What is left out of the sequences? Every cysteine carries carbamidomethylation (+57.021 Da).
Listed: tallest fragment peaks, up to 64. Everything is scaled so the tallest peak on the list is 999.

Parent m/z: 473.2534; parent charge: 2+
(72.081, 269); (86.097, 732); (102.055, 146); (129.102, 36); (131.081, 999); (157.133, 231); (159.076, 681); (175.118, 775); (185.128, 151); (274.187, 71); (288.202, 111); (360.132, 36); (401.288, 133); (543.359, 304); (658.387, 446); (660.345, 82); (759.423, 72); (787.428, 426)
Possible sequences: {"SAEDAALLR": "very high"}
Modifications: none
Theoretical neutral mass: 944.4927 Da
Backbone bonds with an ion: 6 of 8
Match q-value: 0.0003
Measured neutral mass: 944.492 Da
Residues the ladder does not order: S1-A2
Ion assignments:
86.097,Imm-L/I
102.055,Imm-E
131.081,a2
157.133,AL-CO internal
159.076,b2
175.118,y1
185.128,AL internal
288.202,y2
401.288,y3
543.359,y5
658.387,y6
787.428,y7

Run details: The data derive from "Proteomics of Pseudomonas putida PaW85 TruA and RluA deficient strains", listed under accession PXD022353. Sample: Pseudomonas putida KT2440. Recorded for this sample: strain: PaW85 (KT2440 isogenic); material: whole cells; genotype: wild type; medium: M9 glucose + casamino acids; time: mid-log phase. Digestion: trypsin. Instrument = LTQ Orbitrap XL.